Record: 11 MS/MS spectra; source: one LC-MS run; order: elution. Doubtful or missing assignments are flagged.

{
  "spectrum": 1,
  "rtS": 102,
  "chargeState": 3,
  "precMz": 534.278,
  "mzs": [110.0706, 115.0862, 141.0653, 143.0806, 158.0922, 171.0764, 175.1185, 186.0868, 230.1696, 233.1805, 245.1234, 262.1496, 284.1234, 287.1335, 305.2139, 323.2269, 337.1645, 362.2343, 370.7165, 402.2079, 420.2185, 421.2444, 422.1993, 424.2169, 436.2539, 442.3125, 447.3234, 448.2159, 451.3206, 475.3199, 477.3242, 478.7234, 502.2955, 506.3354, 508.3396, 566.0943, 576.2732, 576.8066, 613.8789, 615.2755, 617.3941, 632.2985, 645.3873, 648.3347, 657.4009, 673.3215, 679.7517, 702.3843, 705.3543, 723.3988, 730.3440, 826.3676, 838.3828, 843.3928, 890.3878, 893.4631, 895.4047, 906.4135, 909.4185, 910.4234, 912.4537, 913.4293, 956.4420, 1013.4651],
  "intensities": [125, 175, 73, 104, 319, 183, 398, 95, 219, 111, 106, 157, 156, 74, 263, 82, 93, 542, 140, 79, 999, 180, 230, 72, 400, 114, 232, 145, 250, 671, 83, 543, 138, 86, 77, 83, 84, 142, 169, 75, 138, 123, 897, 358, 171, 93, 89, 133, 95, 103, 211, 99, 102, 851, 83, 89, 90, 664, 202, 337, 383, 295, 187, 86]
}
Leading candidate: (+304.21)-GLP(+15.99)GP(+15.99)P(+15.99)GPQGESR
Posterior probability: 90%
Monoisotopic mass: 1599.8177 Da
Annotated peaks: 175.1185 y1 | 262.1496 y2 | 448.2159 y4 | 576.2732 y5 | 673.3215 y6 | 337.1645 y6 2+ | 730.3440 y7 | 843.3928 y8 | 422.1993 y8 2+ | 956.4420 y9 | 478.7234 y9 2+ | 1013.4651 y10 | 362.2343 b1 | 475.3199 b2 | 645.3873 b4 | 158.0922 y1-NH3 | 245.1234 y2-NH3 | 826.3676 y8-NH3 | 447.3234 a2 | 617.3941 a4 | 143.0806 int. P(+15.99)G-CO | 171.0764 int. P(+15.99)G | 186.0868 int. QG | 284.1234 int. P(+15.99)GP(+15.99) | 305.2139 tag ion

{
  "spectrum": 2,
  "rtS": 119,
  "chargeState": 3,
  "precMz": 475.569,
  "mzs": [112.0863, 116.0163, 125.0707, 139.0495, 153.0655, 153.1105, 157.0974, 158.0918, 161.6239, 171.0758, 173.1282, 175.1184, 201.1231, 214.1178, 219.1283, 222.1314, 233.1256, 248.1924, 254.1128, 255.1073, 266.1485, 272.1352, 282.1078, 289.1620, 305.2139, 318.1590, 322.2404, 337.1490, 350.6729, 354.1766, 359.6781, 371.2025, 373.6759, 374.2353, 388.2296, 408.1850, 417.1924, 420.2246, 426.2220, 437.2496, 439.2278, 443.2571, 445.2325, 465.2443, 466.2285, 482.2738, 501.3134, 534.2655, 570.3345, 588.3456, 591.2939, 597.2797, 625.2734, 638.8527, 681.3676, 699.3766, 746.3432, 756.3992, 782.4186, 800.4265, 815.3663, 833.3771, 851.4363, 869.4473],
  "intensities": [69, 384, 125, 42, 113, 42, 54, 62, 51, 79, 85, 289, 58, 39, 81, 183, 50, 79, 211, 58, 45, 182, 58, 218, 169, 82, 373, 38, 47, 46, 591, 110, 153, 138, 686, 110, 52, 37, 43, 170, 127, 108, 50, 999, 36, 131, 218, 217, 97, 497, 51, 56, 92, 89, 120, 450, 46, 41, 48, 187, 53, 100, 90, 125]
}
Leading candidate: (+304.21)-C(+57.02)C(+57.02)TE(-18.01)SLVNR
Posterior probability: 85%
Monoisotopic mass: 1423.6873 Da
Annotated peaks: 175.1184 y1 | 289.1620 y2 | 388.2296 y3 | 501.3134 y4 | 588.3456 y5 | 699.3766 y6 | 800.4265 y7 | 465.2443 b1 | 625.2734 b2 | 158.0918 y1-NH3 | 272.1352 y2-NH3 | 371.2025 y3-NH3 | 570.3345 y5-H2O | 681.3676 y6-H2O | 782.4186 y7-H2O | 437.2496 a1 | 597.2797 a2 | 173.1282 int. SL-CO | 201.1231 int. SL | 214.1178 int. VN | 112.0863 imm. R-NH3 | 305.2139 tag ion

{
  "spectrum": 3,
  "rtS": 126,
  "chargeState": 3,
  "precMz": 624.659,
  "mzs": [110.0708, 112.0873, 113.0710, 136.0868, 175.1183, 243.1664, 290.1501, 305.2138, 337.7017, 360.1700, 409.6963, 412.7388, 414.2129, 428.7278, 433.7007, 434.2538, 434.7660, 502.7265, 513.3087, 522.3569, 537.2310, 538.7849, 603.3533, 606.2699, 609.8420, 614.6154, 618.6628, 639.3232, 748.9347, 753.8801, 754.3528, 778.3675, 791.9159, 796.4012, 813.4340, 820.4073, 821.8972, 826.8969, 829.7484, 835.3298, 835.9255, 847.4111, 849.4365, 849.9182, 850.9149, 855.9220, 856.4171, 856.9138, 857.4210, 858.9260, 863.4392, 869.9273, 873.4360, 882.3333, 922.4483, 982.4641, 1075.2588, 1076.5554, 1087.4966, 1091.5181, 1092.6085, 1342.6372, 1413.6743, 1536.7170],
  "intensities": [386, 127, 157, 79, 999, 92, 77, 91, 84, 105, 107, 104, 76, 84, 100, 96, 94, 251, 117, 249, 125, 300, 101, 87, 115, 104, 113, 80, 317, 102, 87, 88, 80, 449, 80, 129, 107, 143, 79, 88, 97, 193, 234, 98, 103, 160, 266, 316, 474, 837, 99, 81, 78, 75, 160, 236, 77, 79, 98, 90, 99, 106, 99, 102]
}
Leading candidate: (+304.21)-HALLEADVAAHQDR with a sodium ion in place of a proton (+21.982 Da); the site is not settled
Posterior probability: 30%
Annotated peaks: 175.1183 y1 | 290.1501 y2 | 796.4012 y7 | 982.4641 y9 | 513.3087 b2 | 1076.5554 b7 | 538.7849 b7 2+ | 791.9159 b12 2+ | 849.4365 b13 2+ | 1342.6372 y12-NH3 | 1413.6743 y13-NH3 | 618.6628 parent-H2O 3+ | 110.0708 imm. H | 112.0873 imm. R-NH3 | 305.2138 tag ion

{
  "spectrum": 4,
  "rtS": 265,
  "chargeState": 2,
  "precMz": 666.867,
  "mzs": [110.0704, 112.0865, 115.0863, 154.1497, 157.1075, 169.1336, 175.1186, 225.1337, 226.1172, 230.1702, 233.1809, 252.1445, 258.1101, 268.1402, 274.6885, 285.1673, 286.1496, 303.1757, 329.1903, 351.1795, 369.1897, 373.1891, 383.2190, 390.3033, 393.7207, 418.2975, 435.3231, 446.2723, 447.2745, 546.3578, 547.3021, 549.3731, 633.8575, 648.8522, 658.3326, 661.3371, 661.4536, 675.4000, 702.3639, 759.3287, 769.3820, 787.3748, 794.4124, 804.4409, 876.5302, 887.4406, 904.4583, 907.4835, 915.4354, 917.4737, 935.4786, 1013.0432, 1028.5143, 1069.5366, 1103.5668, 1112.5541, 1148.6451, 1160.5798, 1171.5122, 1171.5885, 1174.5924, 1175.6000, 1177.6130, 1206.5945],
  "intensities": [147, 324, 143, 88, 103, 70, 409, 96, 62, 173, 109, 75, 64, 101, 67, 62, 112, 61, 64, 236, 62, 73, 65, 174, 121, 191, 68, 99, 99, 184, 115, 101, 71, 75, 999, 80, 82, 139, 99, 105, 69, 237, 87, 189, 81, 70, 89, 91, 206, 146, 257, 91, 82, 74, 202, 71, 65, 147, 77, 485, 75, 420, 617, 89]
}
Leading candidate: (+304.21)-LQEE(-18.01)MLQR
Posterior probability: 85%
Monoisotopic mass: 1331.7192 Da
Annotated peaks: 175.1186 y1 | 303.1757 y2 | 547.3021 y4 | 658.3326 y5 | 787.3748 y6 | 915.4354 y7 | 418.2975 b1 | 546.3578 b2 | 675.4000 b3 | 917.4737 b5 | 157.1075 y1-H2O | 285.1673 y2-H2O | 286.1496 y2-NH3 | 390.3033 a1 | 373.1891 int. MLQ | 112.0865 imm. R-NH3

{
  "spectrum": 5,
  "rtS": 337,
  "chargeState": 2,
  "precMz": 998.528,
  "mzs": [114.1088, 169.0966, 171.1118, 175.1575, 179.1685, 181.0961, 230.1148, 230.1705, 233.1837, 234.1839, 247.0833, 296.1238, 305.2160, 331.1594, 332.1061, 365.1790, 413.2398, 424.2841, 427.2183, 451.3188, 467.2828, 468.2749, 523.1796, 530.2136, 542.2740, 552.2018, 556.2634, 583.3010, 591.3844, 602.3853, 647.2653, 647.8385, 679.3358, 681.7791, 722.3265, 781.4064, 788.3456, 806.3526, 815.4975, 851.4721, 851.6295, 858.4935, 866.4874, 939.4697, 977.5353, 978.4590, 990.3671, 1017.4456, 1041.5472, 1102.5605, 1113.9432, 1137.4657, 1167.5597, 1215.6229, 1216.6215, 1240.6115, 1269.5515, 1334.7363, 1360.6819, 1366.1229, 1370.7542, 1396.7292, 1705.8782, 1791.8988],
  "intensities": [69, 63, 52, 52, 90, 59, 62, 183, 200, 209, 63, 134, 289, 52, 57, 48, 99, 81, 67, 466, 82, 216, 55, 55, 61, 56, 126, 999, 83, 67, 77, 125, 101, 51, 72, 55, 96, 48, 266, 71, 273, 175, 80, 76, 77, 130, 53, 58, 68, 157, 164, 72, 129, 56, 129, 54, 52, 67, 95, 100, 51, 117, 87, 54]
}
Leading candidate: (+304.21)-YDPTIEDSYR(+0.98)K(+304.21)
Posterior probability: 90%
Monoisotopic mass: 1995.0446 Da
Annotated peaks: 451.3188 y1 | 858.4935 y4 | 1102.5605 y6 | 468.2749 b1 | 583.3010 b2 | 781.4064 b4 | 1396.7292 y9-NH3 | 332.1061 int. EDS | 427.2183 int. DPTI

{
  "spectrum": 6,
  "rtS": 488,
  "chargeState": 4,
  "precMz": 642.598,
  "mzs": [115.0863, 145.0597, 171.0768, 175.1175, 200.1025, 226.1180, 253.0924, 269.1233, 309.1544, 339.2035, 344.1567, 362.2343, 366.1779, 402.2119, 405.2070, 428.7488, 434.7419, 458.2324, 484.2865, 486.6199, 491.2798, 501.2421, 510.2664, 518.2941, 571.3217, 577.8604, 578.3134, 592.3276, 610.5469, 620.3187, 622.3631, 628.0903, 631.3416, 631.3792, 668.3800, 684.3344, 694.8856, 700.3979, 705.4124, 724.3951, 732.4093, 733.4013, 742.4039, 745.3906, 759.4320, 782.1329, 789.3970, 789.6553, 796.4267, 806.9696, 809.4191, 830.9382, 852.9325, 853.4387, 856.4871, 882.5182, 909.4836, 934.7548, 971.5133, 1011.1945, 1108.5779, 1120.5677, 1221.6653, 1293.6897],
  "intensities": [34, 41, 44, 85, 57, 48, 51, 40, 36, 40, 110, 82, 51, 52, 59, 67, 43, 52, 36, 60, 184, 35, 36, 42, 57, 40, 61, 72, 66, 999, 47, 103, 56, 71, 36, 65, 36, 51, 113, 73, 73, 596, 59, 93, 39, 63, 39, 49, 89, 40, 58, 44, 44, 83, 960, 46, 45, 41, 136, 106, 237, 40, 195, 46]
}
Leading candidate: (+304.21)-GEEILSGAQ(+0.98)RIHDPQLLTER
Posterior probability: 85%
Monoisotopic mass: 2566.3676 Da
Annotated peaks: 175.1175 y1 | 405.2070 y3 | 518.2941 y4 | 631.3792 y5 | 759.4320 y6 | 856.4871 y7 | 428.7488 y7 2+ | 971.5133 y8 | 1108.5779 y9 | 1221.6653 y10 | 362.2343 b1 | 491.2798 b2 | 620.3187 b3 | 733.4013 b4 | 742.4039 y6-NH3 | 745.3906 y12-NH3 2+ | 809.4191 y14-NH3 2+ | 852.9325 y15-NH3 2+ | 909.4836 y16-NH3 2+ | 592.3276 a3 | 705.4124 a4 | 145.0597 int. SG | 226.1180 int. PQ | 253.0924 int. HD | 339.2035 int. PQL | 366.1779 int. IHD | 853.4387 y15-NH3 2+ iso1

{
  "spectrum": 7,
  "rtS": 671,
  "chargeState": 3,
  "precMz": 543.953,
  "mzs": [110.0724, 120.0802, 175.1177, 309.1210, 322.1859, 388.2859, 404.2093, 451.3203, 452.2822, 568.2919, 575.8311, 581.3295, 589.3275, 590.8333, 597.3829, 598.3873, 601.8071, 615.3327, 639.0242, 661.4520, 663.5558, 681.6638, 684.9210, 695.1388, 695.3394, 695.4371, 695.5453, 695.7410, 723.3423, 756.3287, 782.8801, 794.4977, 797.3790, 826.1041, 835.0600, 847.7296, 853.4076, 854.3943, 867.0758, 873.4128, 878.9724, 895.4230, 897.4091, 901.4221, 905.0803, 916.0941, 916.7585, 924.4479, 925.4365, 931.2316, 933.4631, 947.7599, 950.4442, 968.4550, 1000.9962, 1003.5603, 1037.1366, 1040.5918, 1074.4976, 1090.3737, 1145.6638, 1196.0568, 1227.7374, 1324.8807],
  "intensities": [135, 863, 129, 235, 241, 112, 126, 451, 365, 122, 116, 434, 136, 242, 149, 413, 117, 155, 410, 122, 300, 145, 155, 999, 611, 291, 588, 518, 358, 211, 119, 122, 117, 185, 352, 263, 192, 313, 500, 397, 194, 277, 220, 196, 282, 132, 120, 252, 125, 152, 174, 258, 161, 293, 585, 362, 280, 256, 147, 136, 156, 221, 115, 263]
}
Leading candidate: (+304.21)-FELEEQDLFR
Posterior probability: 40%
Annotated peaks: 175.1177 y1 | 322.1859 y2 | 404.2093 y6 2+ | 452.2822 b1 | 581.3295 b2 | 120.0802 imm. F

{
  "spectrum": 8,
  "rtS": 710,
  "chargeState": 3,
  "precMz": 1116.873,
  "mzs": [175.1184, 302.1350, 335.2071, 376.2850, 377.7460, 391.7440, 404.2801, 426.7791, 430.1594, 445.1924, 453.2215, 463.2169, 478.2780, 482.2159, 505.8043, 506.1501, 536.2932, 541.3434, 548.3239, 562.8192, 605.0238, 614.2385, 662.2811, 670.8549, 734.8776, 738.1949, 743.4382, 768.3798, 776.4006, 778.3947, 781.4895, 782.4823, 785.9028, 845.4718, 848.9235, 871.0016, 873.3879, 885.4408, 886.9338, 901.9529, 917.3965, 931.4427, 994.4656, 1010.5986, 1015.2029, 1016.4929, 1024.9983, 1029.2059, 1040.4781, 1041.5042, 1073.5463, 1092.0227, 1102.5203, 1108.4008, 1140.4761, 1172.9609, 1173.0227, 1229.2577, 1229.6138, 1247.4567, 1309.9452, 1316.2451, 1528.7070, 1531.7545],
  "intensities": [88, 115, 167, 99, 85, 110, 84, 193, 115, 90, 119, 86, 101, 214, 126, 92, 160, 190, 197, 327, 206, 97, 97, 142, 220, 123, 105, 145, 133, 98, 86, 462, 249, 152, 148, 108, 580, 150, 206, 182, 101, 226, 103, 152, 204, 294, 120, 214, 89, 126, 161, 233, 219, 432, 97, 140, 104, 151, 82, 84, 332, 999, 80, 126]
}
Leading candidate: (+304.21)-VHQLVENTDETYSIDNEALYDIC(+57.02)FR
Posterior probability: 99%
Monoisotopic mass: 3347.5941 Da
Annotated peaks: 175.1184 y1 | 482.2159 y3 | 873.3879 y6 | 1528.7070 y12 | 404.2801 b1 | 541.3434 b2 | 335.2071 b3 2+ | 782.4823 b4 | 391.7440 b4 2+ | 1010.5986 b6 | 505.8043 b6 2+ | 562.8192 b7 2+ | 670.8549 b9 2+ | 785.9028 b11 2+ | 1024.9983 b15 2+ | 1040.4781 y8-NH3 | 901.9529 b13-H2O 2+ | 1016.4929 b15-NH3 2+ | 1229.6138 b19-H2O 2+ | 376.2850 a1 | 463.2169 int. ALYD | 478.2780 int. HQLV

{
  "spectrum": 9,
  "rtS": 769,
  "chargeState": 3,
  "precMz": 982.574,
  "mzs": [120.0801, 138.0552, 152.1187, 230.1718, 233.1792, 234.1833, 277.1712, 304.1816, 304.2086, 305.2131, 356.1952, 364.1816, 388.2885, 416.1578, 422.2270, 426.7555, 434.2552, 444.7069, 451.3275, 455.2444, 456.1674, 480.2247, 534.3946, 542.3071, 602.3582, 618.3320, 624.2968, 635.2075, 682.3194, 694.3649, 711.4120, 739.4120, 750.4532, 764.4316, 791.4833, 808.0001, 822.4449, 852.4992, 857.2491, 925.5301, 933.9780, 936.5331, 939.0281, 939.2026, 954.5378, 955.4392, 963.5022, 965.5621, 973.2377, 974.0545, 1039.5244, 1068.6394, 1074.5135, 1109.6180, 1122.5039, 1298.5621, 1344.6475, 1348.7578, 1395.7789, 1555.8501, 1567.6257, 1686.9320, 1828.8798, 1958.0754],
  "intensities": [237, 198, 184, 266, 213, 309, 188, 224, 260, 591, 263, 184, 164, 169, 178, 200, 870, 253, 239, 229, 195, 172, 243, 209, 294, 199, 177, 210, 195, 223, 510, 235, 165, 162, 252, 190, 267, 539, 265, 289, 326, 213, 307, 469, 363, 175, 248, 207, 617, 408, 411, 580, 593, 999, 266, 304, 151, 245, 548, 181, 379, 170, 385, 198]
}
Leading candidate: (+304.21)-EPAHLMSLFGGK(+304.21)PMIIYK(+304.21) selected as M+1
Posterior probability: 99%
Monoisotopic mass: 2943.6900 Da
Annotated peaks: 451.3275 y1 | 1068.6394 y6 | 808.0001 y9 2+ | 434.2552 b1 | 602.3582 b3 | 739.4120 b4 | 852.4992 b5 | 426.7555 b5 2+ | 694.3649 b10 2+ | 939.0281 b12 2+ | 1109.6180 b15 2+ | 711.4120 a4 | 618.3320 int. PMIIY | 120.0801 imm. F | 305.2131 tag ion

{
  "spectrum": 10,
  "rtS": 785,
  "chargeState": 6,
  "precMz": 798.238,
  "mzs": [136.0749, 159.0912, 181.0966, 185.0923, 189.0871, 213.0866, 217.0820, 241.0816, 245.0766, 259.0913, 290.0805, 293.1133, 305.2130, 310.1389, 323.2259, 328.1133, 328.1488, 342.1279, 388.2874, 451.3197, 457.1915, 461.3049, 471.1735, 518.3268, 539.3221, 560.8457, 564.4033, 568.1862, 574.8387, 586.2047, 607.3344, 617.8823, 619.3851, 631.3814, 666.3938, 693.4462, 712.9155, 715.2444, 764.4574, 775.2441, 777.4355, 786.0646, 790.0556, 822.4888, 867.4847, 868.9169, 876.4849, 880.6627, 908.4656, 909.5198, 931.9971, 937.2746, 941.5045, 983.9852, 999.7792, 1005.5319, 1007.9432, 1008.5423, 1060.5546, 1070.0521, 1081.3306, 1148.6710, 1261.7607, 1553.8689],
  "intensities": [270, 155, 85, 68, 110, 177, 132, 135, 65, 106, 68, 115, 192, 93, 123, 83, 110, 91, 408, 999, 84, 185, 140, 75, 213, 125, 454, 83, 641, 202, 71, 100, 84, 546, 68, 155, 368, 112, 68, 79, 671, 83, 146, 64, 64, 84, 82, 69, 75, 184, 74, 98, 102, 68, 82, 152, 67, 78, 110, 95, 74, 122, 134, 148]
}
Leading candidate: (+304.21)-RFEIINAIYEPTEEEC(+57.02)EWK(+304.21)PDEEDEISEELK(+304.21) selected as M+2
Posterior probability: 90%
Monoisotopic mass: 4781.3727 Da
Annotated peaks: 451.3197 y1 | 564.4033 y2 | 693.4462 y3 | 822.4888 y4 | 909.5198 y5 | 868.9169 y12 2+ | 539.3221 b6 2+ | 1148.6710 b7 | 574.8387 b7 2+ | 1261.7607 b8 | 631.3814 b8 2+ | 712.9155 b9 2+ | 1553.8689 b10 | 777.4355 b10 2+ | 876.4849 b12 2+ | 1005.5319 b14 2+ | 1070.0521 b15 2+ | 867.4847 b12-H2O 2+ | 931.9971 b13-H2O 2+ | 185.0923 int. PD-CO | 189.0871 int. SE-CO | 213.0866 int. PD | 217.0820 int. SE | 241.0816 int. EE-H2O | 245.0766 int. DE | 259.0913 int. EE | 290.0805 int. EC(+57.02) | 293.1133 int. YE | 310.1389 int. EPT-H2O | 328.1488 int. EPT | 342.1279 int. PDE | 457.1915 int. EPTE | 471.1735 int. PDEE | 619.3851 int. WK(+304.21) | 715.2444 int. PDEEDE | 908.4656 int. C(+57.02)EWK(+304.21) | 136.0749 imm. Y | 159.0912 imm. W | 305.2130 tag ion

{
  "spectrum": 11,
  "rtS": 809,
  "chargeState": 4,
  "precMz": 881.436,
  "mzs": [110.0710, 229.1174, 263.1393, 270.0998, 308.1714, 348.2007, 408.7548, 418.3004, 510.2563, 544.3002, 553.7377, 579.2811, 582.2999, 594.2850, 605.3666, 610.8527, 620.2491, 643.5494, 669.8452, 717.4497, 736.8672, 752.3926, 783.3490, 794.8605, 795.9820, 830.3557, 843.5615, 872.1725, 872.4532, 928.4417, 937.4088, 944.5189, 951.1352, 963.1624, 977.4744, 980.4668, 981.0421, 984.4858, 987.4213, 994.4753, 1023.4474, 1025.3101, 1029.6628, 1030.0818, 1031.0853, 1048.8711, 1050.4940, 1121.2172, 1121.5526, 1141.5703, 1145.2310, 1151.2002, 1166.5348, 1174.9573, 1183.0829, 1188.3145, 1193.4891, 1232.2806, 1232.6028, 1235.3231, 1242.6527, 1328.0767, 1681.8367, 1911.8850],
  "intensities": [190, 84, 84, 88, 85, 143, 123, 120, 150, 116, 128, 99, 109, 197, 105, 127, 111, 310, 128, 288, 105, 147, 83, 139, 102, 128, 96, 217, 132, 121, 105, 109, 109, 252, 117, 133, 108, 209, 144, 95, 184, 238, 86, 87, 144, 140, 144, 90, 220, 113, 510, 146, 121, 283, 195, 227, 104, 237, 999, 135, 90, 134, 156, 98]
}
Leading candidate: (+304.21)-IGEIVAEMDVPLHC(+57.02)RTEFSTQEEEQ(+0.98)LR selected as M+1
Posterior probability: 15%
Not ruled out: (+304.21)-IGEIVAEMDVPLHC(+57.02)RTEFSTQ(+0.98)EEEQLR selected as M+1 15%
Annotated peaks for the first candidate: 418.3004 b1 | 717.4497 b4 | 752.3926 b17 3+ | 1121.5526 y18-H2O 2+ | 110.0710 imm. H

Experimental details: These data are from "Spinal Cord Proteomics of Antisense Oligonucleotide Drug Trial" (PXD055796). Biological source: Homo sapiens. Sample details: run type: fraction series; material: spinal cord tissue; extract: high-pH reversed-phase peptide fraction; fraction: 58. Peptides were generated by digestion with trypsin. MS2 spectra: HCD, acquired on Orbitrap Astral.